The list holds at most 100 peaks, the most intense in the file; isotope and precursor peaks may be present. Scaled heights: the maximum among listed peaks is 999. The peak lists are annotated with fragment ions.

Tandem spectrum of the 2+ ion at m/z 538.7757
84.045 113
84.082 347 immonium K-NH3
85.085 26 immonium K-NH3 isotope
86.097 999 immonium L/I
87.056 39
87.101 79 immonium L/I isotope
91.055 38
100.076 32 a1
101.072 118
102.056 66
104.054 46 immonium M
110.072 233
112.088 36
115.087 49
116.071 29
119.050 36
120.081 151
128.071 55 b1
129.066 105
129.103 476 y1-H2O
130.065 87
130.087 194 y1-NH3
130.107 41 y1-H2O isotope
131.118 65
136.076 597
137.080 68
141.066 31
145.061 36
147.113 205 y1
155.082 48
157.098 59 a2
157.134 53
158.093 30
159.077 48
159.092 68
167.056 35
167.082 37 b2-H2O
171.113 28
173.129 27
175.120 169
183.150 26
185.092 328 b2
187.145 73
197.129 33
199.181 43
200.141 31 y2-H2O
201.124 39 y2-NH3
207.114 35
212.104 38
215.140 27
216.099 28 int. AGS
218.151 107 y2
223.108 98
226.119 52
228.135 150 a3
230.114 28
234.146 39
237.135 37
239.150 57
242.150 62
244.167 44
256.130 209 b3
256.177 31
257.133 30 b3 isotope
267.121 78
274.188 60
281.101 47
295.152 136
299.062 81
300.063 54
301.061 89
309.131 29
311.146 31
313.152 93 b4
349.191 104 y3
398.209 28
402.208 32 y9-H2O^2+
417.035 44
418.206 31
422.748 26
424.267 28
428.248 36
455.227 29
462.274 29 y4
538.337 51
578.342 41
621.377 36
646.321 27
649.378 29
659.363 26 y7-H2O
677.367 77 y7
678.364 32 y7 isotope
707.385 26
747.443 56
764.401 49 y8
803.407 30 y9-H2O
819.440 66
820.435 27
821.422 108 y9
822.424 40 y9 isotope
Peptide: [Formyl]-VGAGSGGTLMAK (0.90)
Formula: C44H77N13O16S; Calculated monoisotopic mass: 1075.5332 Da; Intensity explained: 49%; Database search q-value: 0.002; Protein match: Peptidoglycan-associated protein (pal, A0A0K2GHI3); Protein positions: 101-112; Species: Nitrospira moscoviensis; Observed mass: 1075.537 Da

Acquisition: The sample comes from Nitrospira moscoviensis. Sample conditions: strain: M-1; genome: NZ_CP011801.1; material: cells; medium: NOB mineral salts medium with nitrite; setting: membrane bioreactor, steady state; extract: membrane protein fraction (DDM solubilised). Enzymatic digestion was performed using trypsin. These spectra were measured on Q Exactive.